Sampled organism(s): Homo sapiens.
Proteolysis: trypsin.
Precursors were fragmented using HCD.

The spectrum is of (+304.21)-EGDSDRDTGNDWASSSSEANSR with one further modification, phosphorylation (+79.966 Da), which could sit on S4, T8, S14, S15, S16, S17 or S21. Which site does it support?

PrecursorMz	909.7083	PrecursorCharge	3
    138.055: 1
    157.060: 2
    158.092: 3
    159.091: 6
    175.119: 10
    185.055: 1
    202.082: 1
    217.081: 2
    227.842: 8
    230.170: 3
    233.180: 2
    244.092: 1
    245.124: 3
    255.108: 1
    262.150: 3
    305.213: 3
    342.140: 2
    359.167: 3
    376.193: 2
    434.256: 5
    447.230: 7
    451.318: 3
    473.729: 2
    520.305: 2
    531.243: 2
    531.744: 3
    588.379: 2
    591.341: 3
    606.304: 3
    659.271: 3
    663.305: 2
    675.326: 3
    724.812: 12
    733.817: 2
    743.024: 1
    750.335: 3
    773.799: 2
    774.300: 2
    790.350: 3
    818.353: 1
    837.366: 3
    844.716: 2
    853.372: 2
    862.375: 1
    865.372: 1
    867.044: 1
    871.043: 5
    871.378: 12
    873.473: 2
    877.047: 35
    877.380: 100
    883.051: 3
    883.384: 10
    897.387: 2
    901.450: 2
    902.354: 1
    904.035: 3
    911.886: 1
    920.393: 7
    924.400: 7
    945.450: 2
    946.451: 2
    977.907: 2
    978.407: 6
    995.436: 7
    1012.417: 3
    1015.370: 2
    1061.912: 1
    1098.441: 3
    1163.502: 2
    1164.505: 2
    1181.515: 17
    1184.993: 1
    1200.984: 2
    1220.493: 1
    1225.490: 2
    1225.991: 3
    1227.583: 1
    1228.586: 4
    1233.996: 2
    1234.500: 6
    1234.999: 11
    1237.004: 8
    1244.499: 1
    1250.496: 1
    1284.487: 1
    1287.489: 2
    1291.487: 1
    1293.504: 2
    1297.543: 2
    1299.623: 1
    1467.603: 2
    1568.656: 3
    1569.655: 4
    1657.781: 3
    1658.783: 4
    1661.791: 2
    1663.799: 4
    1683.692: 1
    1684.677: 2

The position is S4, as in (+304.21)-EGDS(+79.97)DRDTGNDWASSSSEANSR. On the basis of y17^2 at 920.393, y18^2 at 977.907 and y15 at 1568.656, the site that fits is S4, not T8. There is a fit between y17^2 at 920.393, y9 at 924.400 and y11 at 1181.515 and S4, and none between y17^2 at 920.393, y9 at 924.400 and y11 at 1181.515 and S14. S4 fits y17^2 at 920.393, y9 at 924.400 and y11 at 1181.515; the alternative, S15, fails to.

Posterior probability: 0.99
Peak identities: 158.092 [y1-NH3] | 159.091 [imm W] | 175.119 [y1] | 202.082 [int NS] | 217.081 [int DT] | 245.124 [y2-NH3] | 262.150 [y2] | 305.213 [whole tag] | 359.167 [y3-NH3] | 376.193 [y3] | 434.256 [b1] | 447.230 [y4] | 473.729 [b6-H3PO4^2] | 531.243 [b7-H3PO4^2] | 531.744 [b7-H3PO4^2 iso1] | 606.304 [b3] | 659.271 [b9^2] | 663.305 [y6] | 675.326 [b4-H3PO4] | 724.812 [b11-H3PO4^2] | 750.335 [y7] | 773.799 [b11^2] | 774.300 [b11^2 iso1] | 790.350 [b5-H3PO4] | 837.366 [y8] | 853.372 [b13-H3PO4^2] | 877.047 [precursor-H3PO4^3] | 877.380 [precursor-H3PO4^3 iso1] | 902.354 [b13^2] | 904.035 [precursor-NH3^3] | 911.886 [y17-NH3^2] | 920.393 [y17^2] | 924.400 [y9] | 946.451 [b6-H3PO4] | 977.907 [y18^2] | 978.407 [y10-NH3] | 995.436 [y10] | 1012.417 [y19-H3PO4^2] | 1098.441 [y21-H3PO4^2] | 1163.502 [y11-H2O] | 1164.505 [y11-H2O iso1] | 1181.515 [y11] | 1467.603 [y14] | 1568.656 [y15] | 1569.655 [y15 iso1] | 1683.692 [y16]